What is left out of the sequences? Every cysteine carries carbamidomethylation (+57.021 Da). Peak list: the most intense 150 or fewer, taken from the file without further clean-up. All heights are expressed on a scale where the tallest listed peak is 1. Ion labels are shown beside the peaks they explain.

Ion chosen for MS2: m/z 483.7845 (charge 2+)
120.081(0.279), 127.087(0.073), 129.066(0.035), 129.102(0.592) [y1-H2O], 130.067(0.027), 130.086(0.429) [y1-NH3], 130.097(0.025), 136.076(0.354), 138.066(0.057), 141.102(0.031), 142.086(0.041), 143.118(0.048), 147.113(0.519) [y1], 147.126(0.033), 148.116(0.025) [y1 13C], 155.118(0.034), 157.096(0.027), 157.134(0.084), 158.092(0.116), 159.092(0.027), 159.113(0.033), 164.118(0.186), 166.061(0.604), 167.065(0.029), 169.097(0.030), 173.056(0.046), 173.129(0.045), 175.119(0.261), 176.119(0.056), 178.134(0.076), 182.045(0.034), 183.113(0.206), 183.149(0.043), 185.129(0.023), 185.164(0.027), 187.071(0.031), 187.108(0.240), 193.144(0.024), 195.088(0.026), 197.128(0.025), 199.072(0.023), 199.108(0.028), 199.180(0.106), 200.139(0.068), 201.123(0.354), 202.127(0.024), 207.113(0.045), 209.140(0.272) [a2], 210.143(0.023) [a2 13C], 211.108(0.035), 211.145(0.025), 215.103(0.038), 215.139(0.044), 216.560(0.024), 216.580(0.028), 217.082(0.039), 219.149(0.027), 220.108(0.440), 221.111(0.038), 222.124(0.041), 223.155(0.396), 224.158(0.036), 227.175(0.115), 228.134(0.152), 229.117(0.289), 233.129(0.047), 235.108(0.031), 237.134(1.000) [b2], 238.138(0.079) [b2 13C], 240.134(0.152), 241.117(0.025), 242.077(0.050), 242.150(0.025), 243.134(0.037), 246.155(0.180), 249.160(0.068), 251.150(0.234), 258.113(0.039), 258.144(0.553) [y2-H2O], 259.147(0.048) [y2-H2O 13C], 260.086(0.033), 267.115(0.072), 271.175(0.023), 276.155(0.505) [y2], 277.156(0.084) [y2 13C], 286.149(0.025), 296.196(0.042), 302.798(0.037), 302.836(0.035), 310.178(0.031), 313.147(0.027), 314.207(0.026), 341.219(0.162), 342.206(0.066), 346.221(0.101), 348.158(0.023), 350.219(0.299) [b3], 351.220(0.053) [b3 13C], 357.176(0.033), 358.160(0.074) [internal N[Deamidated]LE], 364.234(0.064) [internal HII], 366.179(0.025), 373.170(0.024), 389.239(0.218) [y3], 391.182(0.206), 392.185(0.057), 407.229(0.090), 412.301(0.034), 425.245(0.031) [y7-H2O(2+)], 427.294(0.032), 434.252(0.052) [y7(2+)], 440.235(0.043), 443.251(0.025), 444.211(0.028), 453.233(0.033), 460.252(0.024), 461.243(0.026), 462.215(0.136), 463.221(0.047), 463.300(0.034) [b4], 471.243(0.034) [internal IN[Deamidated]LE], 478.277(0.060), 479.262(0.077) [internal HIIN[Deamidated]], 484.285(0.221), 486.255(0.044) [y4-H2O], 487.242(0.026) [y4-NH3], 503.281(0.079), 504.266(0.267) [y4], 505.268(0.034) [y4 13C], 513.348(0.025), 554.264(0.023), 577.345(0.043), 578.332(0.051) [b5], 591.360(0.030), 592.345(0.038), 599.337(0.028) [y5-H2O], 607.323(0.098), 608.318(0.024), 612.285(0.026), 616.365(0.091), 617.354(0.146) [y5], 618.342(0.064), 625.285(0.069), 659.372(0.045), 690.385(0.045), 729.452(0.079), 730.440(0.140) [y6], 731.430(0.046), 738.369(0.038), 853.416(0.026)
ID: VHIIN[Deamidated]LEK 99%
PTMs: deamidation on N5; Molecular formula: C44H75N11O13; Bond coverage: 7 of 7; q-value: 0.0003; Neutral mass: 965.554 Da; Order taken from the database: none

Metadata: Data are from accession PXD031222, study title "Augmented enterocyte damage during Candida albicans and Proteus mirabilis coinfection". Species listed for the study: Candida albicans and Proteus mirabilis HI4320. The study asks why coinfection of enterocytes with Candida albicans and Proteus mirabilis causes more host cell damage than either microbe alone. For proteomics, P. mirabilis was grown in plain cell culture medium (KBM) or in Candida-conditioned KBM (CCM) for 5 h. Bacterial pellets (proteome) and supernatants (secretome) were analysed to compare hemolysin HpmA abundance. The peptides result from digestion with trypsin. Source instrument: Q Exactive HF.